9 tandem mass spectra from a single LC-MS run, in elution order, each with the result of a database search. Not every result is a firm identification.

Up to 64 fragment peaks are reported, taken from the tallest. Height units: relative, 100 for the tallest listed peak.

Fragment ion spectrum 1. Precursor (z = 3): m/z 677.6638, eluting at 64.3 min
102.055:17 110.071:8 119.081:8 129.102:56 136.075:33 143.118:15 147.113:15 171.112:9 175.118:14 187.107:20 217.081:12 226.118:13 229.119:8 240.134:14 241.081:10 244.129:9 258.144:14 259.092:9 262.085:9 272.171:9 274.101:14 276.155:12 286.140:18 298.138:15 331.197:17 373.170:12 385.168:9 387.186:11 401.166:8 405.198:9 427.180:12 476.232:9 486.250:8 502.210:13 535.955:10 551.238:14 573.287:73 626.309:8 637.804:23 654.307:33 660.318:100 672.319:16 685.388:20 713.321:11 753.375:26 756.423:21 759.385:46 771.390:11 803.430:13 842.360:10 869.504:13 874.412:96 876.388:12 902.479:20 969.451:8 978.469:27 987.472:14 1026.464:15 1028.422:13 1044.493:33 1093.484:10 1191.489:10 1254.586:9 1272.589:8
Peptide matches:
  EEEKGVVTN[+0.9840]GLDVSPAEEK - fairly confident, 90%
Fragment matches:
  660.32 y6
  874.41 y8
  573.29 y5
  129.10 y1-H2O
  759.39 y7
  654.31 b6-H2O
  1044.49 b10
  753.38 b7-H2O
  187.11 int VS
  286.14 int N[+0.9840]GL
  102.06 a1
  672.32 b6
  147.11 y1
  298.14 int PAE
  143.12 int GL-CO
  1026.46 b10-H2O
  258.14 y2-H2O
  987.47 b9
  274.10 int TN[+0.9840]G
  217.08 int TN[+0.9840]
  373.17 int VTN[+0.9840]G
  427.18 int PAEE
  276.16 y2
  387.19 y3-H2O
  771.39 b7
  241.08 b2-H2O
  259.09 b2
  476.23 y4
  1254.59 b12-H2O
  385.17 int SPAE
  171.11 int GL
  405.20 y3
  401.17 int N[+0.9840]GLD
  969.45 b9-H2O
  1272.59 b12
  229.12 int LD

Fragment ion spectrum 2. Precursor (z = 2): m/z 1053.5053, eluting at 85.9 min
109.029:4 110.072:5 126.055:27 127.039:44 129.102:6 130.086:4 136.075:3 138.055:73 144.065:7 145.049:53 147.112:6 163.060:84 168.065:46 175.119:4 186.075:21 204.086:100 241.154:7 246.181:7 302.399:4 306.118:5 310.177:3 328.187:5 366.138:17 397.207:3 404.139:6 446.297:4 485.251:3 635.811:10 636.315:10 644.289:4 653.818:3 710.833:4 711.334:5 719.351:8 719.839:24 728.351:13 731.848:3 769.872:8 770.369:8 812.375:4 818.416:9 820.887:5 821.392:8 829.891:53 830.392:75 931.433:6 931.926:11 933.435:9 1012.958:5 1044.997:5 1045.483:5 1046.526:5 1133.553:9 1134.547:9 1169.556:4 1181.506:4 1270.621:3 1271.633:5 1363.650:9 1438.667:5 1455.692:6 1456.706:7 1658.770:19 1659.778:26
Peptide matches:
  [+27.9949]-IVSSNDVGHDEYSTQSLVK - tentative, 40%
Fragment matches:
  1363.65 y12
  933.44 y17++
  246.18 y2
  241.15 b2
  147.11 y1
  129.10 y1-H2O
  1045.00 precursor-NH3++
  1045.48 precursor-NH3++ M+1
  328.19 b3
  110.07 imm H
  1169.56 y10
  446.30 y4
  1181.51 b11
  644.29 b6
  130.09 y1-NH3
  397.21 b4-H2O
  310.18 b3-H2O
  136.08 imm Y
  653.82 y11++

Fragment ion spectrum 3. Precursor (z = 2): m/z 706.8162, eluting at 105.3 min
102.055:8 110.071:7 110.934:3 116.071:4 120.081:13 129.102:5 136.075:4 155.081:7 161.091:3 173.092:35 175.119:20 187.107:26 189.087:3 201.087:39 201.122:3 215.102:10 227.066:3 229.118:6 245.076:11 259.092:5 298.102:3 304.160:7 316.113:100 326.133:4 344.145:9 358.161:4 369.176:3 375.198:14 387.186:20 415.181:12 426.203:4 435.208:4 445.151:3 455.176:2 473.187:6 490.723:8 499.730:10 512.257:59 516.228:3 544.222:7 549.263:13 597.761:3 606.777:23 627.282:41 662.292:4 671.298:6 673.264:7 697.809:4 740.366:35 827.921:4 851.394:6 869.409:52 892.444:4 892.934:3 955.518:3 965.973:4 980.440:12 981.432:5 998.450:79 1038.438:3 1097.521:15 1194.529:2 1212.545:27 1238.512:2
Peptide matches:
  AEDVEEIDHAER - confident, 99%
Fragment matches:
  316.11 b3
  998.45 y8
  512.26 y4
  869.41 y7
  627.28 y5
  201.09 b2
  173.09 a2
  740.37 y6
  1212.55 y10
  187.11 int DV-CO
  606.78 y10++
  387.19 a4
  175.12 y1
  1097.52 y9
  375.20 y3
  549.26 y9++
  415.18 b4
  980.44 y8-H2O
  245.08 int ED
  215.10 int DV
  499.73 y8++
  344.15 int EDV
  490.72 y8-H2O++
  102.06 imm E
  544.22 b5
  110.07 imm H
  673.26 b6
  304.16 y2
  473.19 int EDVE
  229.12 int VE
  671.30 y11++
  851.39 y7-H2O
  259.09 int EE
  981.43 y8-NH3
  697.81 precursor-H2O++
  662.29 y11-H2O++
  435.21 y7++
  326.13 int EDV-H2O
  426.20 y7-H2O++
  358.16 int VEE
  201.12 int VE-CO
  1038.44 b9
  516.23 a5
  227.07 int ED-H2O
  298.10 b3-H2O
  1194.53 y10-H2O
  1238.51 b11

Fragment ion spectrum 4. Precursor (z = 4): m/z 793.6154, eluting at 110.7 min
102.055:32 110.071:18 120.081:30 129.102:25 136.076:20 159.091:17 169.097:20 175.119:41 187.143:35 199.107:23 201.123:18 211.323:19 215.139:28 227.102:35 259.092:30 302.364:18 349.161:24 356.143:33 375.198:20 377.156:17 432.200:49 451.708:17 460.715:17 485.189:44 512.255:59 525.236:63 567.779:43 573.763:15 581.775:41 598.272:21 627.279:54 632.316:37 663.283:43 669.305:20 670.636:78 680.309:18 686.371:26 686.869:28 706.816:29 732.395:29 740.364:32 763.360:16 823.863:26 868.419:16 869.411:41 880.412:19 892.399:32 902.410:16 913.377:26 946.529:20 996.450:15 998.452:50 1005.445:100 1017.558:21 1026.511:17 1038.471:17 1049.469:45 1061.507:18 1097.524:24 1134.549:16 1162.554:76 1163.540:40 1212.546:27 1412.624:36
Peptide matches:
  EAGHGT[-18.0106]QKEEIPEEELAEDVEEIDHAER - doubtful, 35%
  EAGHGTQKE[-18.0106]EIPEEELAEDVEEIDHAER - doubtful, 25%
  E[-18.0106]AGHGTQKEEIPEEELAEDVEEIDHAER - doubtful, 20%
Fragment matches (first sequence):
  1005.45 y17++
  670.64 y17+++
  1162.55 b11
  525.24 b10++
  512.26 y4
  627.28 y5
  998.45 y8
  1049.47 b10
  485.19 int PEEE
  663.28 b7
  581.78 b11++
  175.12 y1
  869.41 y7
  1163.54 b11 M+1
  1412.62 y12
  227.10 int PE
  356.14 int PEE
  892.40 y15++
  740.36 y6
  102.06 a1
  259.09 int EE
  706.82 y12++
  1212.55 y10
  823.86 b15++
  1097.52 y9
  199.11 int PE-CO
  598.27 int PEEEL
  669.31 int PEEELA
  375.20 y3
  880.41 b16++
  110.07 imm H
  451.71 b9-H2O++
  377.16 b4-H2O
  460.72 b9++
  763.36 y13++
  902.41 b9-H2O
  1134.55 a11
  996.45 y17-H2O++

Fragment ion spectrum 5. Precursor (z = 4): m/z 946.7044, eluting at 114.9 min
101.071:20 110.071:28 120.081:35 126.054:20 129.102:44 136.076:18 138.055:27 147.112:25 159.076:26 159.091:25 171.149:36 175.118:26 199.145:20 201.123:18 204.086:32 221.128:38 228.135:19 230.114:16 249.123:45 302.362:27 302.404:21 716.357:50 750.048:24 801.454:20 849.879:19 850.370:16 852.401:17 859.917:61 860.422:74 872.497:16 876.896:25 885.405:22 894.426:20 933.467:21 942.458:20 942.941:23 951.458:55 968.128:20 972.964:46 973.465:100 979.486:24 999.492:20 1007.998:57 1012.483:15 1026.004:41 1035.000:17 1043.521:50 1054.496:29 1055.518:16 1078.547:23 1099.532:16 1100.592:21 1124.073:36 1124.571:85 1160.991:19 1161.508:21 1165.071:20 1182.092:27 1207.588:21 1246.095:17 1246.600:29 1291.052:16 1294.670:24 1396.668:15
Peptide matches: no confident match

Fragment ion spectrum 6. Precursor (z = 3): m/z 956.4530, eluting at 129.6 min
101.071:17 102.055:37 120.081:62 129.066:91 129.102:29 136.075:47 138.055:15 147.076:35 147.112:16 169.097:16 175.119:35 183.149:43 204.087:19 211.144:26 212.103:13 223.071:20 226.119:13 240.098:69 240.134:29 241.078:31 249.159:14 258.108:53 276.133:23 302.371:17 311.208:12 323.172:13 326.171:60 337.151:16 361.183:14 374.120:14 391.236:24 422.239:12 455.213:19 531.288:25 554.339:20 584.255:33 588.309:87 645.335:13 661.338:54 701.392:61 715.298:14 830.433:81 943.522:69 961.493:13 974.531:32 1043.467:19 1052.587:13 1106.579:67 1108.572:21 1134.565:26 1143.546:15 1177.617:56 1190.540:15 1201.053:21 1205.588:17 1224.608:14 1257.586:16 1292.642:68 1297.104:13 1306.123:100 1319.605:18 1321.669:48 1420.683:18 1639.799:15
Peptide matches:
  EQPLDEEMKEAFQN[+0.9840]AYLELGGLGER - fairly confident, 95%
Fragment matches:
  588.31 y6
  830.43 y8
  240.10 b2-H2O
  943.52 y9
  1292.64 y12
  1106.58 y10
  120.08 imm F
  701.39 y7
  326.17 int PLD
  1177.62 y11
  258.11 b2
  136.08 imm Y
  183.15 int PL-CO
  102.06 a1
  175.12 y1
  584.26 int PLDEE
  241.08 b2-NH3
  211.14 int PL
  531.29 y5
  276.13 int FQ
  455.21 int PLDE
  101.07 imm Q
  337.15 b3-H2O
  361.18 y3
  374.12 int DEE
  715.30 int PLDEEM
  1297.10 y23-NH3++
  226.12 int QP

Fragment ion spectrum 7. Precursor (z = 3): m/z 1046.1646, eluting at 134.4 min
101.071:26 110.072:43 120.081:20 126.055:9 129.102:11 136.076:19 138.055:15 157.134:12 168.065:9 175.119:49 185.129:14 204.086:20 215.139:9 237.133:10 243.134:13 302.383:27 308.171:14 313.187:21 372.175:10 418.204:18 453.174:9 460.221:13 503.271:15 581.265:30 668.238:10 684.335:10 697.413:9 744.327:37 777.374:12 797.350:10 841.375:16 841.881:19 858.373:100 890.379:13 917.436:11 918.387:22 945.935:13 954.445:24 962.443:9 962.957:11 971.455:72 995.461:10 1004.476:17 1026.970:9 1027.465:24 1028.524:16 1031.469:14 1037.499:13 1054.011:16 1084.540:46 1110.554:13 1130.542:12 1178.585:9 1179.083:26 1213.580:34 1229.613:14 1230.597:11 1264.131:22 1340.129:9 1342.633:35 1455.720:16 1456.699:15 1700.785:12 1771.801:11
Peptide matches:
  LAQM[+15.9949]C[+47.9847]GLHIVVHADELEELINYYQDR - fairly confident, 85%
Fragment matches:
  858.37 y6
  971.46 y7
  175.12 y1
  1084.54 y8
  110.07 imm H
  744.33 y5
  1342.63 y10
  1213.58 y9
  581.27 y4
  101.07 imm Q
  954.45 y15++
  918.39 b8
  313.19 b3
  136.08 imm Y
  841.88 y13-NH3++
  418.20 y3
  1455.72 y11
  841.38 b15++
  1031.47 b9
  185.13 b2
  308.17 int GLH
  1229.61 b11
  890.38 a8
  945.94 y15-NH3++
  243.13 int EL
  460.22 b4
  1130.54 b10
  157.13 a2
  962.96 b17++ M+1
  1230.60 b11 M+1
  995.46 y16-NH3++
  372.18 int ELE
  237.13 int VH
  668.24 b6
  215.14 int EL-CO
  453.17 int HADE
  962.44 b17++
  1026.97 b18++
  1178.59 y19++

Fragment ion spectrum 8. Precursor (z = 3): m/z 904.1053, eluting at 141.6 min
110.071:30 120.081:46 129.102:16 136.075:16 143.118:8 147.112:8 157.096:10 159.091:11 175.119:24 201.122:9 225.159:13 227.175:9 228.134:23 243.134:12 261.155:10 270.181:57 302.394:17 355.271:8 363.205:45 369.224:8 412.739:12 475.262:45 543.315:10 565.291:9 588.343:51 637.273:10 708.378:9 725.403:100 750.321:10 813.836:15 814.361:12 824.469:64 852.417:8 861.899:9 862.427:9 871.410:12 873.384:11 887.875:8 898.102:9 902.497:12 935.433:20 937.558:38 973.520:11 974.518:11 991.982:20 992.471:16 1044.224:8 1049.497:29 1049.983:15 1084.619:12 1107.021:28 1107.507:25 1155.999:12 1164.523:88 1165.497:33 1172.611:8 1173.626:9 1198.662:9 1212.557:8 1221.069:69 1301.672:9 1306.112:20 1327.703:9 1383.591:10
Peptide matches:
  VGIIDDDIFEEDENFLVHLSNVR + a sodium ion in place of a proton (+21.982 Da) (site open) - fairly confident, 90%
Fragment matches:
  725.40 y6
  1164.52 y19++
  1221.07 y20++
  824.47 y7
  270.18 b3
  588.34 y5
  120.08 imm F
  363.21 y6++
  475.26 y4
  937.56 y8
  110.07 imm H
  1049.50 y17++
  1107.02 y18++
  1107.51 y18++ M+1
  175.12 y1
  991.98 y16++
  1306.11 y22++
  935.43 y15++
  129.10 a2
  992.47 y16++ M+1
  1049.98 y17++ M+1
  412.74 y7++
  1084.62 y9
  1156.00 y19-NH3++
  261.16 int IF
  1383.59 b12
  157.10 b2
  861.90 y14++
  1327.70 y11
  201.12 int LS
  708.38 y6-NH3
  898.10 precursor-H2O+++
  1198.66 y10
  227.18 int II
  1212.56 y20-NH3++

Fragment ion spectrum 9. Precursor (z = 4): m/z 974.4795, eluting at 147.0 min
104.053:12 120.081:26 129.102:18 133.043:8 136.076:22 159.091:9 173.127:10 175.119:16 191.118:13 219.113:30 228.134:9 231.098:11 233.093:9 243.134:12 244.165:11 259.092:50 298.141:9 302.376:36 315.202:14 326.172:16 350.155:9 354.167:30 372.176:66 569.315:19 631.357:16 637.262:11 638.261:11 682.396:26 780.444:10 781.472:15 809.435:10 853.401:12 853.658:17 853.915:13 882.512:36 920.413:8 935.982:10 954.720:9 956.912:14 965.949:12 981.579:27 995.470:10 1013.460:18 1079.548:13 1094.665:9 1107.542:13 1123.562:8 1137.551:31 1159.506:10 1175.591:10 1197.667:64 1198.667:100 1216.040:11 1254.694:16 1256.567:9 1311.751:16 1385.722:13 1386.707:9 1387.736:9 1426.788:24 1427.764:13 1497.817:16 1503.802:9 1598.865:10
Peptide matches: unidentified

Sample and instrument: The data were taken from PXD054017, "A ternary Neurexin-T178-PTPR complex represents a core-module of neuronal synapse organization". Organisms in this study: Mus musculus and Rattus norvegicus. The sample: material: brain membrane fraction; treatment: none (input membranes); method: Q Exactive HF-X, HCD top25. enzyme=trypsin. Acquired with HCD fragmentation.